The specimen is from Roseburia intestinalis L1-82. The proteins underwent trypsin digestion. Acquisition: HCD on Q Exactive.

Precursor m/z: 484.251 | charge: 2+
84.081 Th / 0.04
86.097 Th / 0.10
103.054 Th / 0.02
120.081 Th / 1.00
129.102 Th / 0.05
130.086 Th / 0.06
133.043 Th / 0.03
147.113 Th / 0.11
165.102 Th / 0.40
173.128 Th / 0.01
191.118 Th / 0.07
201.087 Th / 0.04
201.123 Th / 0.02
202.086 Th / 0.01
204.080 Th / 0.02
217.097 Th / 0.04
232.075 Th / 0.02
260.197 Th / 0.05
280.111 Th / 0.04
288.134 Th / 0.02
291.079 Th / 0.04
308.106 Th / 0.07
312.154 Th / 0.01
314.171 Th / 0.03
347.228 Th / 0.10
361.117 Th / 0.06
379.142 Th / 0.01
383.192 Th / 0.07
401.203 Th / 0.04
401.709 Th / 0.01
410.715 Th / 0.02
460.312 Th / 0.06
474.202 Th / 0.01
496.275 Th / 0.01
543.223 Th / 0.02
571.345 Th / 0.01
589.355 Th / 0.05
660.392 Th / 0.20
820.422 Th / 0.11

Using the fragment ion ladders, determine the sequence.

Precursor (2+) at m/z 484.251: neutral mass 966.487 Da.

y-ion series, C-terminus onward, starting at 19.018 (water plus a proton):
y1 147.113: +128.095 = K
y2 260.197: +113.084 = L/I
y3 347.228: +87.031 = S
y4 460.312: +113.084 = L/I
y5 589.355: +129.043 = E
y6 660.392: +71.037 = A
y7 820.422: +160.030 = C(+57.02)
From the final y ion to the whole peptide (MH+): 147.07 = F

The b series is read from the N-terminus and starts from a proton (1.007):
b2 308.106: +307.099 = possibly C(+57.02) + F (order not shown)
b3 379.142: +71.036 = A

Matched peptide: FC(+57.02)AEISIK. Calculated mass: 966.484 Da. Note that the steps do not separate L from I.

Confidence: 0.99
Assignments: y1 at 147.113, y2 at 260.197, y3 at 347.228, y4 at 460.312, y5 at 589.355, y6 at 660.392, y7 at 820.422, y7^2 at 410.715, b2 at 308.106, b3 at 379.142, y1-H2O at 129.102, y1-NH3 at 130.086, y5-H2O at 571.345, y7-H2O^2 at 401.709, a2 at 280.111, IS-CO internal at 173.128, AE internal at 201.087, IS internal at 201.123, C(+57.02)A-CO internal at 204.080, C(+57.02)A internal at 232.075, AEI internal at 314.171, C(+57.02)AE internal at 361.117, AEIS internal at 401.203, C(+57.02)AEI internal at 474.202, K-NH3 immonium at 84.081, L/I immonium at 86.097, F immonium at 120.081, C(cam) immonium at 133.043